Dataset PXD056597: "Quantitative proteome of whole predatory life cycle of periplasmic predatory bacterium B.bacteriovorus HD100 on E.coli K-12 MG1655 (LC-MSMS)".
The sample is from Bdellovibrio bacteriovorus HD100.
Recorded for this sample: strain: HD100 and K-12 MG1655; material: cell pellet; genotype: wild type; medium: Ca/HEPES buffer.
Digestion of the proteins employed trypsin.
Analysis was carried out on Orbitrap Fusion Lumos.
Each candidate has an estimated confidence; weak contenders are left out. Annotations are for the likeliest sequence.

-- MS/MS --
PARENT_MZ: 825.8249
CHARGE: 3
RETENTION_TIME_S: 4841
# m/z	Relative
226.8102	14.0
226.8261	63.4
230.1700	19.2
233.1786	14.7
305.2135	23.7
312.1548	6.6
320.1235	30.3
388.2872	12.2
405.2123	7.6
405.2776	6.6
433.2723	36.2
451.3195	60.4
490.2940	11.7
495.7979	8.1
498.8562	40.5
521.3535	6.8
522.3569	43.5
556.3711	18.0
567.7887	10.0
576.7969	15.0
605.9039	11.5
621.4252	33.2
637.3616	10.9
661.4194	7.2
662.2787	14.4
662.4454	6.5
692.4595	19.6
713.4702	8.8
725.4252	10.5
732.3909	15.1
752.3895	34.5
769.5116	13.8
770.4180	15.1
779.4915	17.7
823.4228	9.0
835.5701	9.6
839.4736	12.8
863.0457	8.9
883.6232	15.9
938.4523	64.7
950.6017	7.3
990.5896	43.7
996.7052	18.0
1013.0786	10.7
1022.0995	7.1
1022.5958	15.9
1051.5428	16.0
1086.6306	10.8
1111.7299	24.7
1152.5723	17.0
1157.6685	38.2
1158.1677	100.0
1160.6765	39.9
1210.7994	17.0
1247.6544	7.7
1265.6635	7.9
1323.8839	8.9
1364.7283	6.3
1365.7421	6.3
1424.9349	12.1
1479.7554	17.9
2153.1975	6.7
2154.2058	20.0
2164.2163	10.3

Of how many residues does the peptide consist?
Residues: 14.

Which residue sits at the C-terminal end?
Lysine, K.

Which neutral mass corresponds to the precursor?
The expression (m/z − 1.00728) × 3 evaluates to 2474.453 Da.

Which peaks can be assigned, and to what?
451.3195 [y1]; 883.6232 [y2]; 996.7052 [y3]; 498.8562 [y3(2+)]; 1111.7299 [y4]; 556.3711 [y4(2+)]; 1210.7994 [y5]; 605.9039 [y5(2+)]; 1323.8839 [y6]; 662.4454 [y6(2+)]; 1424.9349 [y7]; 769.5116 [y8(2+)]; 1022.0995 [y13(2+)]; 433.2723 [b1]; 490.2940 [b2]; 637.3616 [b3]; 752.3895 [b4]; 823.4228 [b5]; 938.4523 [b6]; 1051.5428 [b7]; 1265.6635 [b9]; 1364.7283 [b10]; 1479.7554 [b11]; 1013.0786 [b13(2+)]; 1247.6544 [b9-H2O]; 405.2776 [a1]; 320.1235 [internal GFD]; 661.4194 [internal DLK[TMTpro]]; 305.2135 [tag ion]; 1022.5958 [y13(2+) M+1]; 1365.7421 [b10 M+1]

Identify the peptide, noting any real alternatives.
1. [TMTpro]-QGFDADITIVDLK[TMTpro]K[TMTpro] - 99%

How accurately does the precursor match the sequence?
Since the calculated m/z is 825.8261, the error works out to -1.5 ppm.

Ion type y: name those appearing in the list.
y1, y2, y3, y4, y5, y6, y7, y8 and y13.